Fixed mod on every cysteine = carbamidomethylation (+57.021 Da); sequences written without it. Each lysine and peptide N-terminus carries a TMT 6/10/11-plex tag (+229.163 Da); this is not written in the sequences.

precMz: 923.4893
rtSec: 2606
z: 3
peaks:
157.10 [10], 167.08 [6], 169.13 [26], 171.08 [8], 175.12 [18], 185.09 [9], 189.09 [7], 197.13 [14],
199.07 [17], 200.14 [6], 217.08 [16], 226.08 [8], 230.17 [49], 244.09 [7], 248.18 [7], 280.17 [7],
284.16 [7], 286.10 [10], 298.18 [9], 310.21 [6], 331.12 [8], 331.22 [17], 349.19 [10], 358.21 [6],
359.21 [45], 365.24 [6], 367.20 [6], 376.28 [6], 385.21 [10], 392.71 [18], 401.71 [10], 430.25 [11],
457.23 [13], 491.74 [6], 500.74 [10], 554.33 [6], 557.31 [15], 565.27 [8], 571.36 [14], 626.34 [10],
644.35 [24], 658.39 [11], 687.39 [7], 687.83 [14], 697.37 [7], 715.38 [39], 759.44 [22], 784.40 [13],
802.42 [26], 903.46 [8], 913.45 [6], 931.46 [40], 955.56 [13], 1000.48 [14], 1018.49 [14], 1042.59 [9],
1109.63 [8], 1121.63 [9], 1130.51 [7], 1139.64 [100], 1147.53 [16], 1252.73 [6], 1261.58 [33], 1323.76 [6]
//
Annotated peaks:
y1	175.12
y5	571.36
y6	658.39
y7	759.44
y9	955.56
y10	1042.59
y11	1139.64
y12	1252.73
y13	1323.76
b1	359.21
b3	557.31
b4	644.35
b5	715.38
b6	802.42
b7	931.46
b8	1018.49
b9	1147.53
b10	1261.58
y3-NH3	358.21
y5-NH3	554.33
y11-H2O	1121.63
b4-H2O	626.34
b5-H2O	697.37
b6-H2O	784.40
b7-H2O	913.45
b8-H2O	1000.48
a1	331.22
a5	687.39
a7	903.46
PS-CO internal	157.10
PS-H2O internal	167.08
PV-CO internal	169.13
TS-H2O internal	171.08
PS internal	185.09
TS internal	189.09
PV internal	197.13
SE-H2O internal	199.07
SE internal	217.08
EN-H2O internal	226.08
EN internal	244.09
IPS-H2O internal	280.17
SPV internal	284.16
IPS internal	298.18
PVL internal	310.21
SEN internal	331.12
SPVT internal	385.21
cleaved tag	230.17
Putative peptide: EPTSASESENIAAIPSPVTSPVLSR
Confidence in the match: 0.99
PTMs: only the fixed ones; Formula: C116[13C]4H199N30[15N]O43; Error: +0.7 ppm; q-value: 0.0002; From protein: DDHD domain containing 1 (Ddhd1, A0A8I5ZSB2); Position in protein: 725-749; Protein's organism: Rattus norvegicus; Observed mass: 2767.446 Da; Order not shown by the fragments: P2-T3, I11-A12, P17-V18, P21-S24

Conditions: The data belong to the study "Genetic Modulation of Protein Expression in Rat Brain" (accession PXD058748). Organism(s): Rattus norvegicus. Sample details: material: whole brain. The protease here was trypsin. Run on Orbitrap Fusion, fragmented with HCD.